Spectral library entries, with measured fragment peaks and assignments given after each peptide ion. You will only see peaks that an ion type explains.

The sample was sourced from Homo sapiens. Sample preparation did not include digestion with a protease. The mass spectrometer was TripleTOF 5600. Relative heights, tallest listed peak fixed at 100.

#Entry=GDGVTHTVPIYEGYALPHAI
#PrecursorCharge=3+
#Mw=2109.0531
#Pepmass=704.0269
MZ           I %          label
136.076      55           Imm-Y
340.197      22           y_3
437.248      100          y_4
550.337      27           y_5
621.365      14           y_6
650.288      12           b_7-H2O
668.308      11           b_7
749.365      24           b_8-H2O
767.373      35           b_8
784.429      11           y_7
841.459      40           y_8
864.424      11           b_9
959.479      9            b_10-H2O
970.501      13           y_9
977.512      28           b_10
1326.628     9            b_13
Probability correct: 99%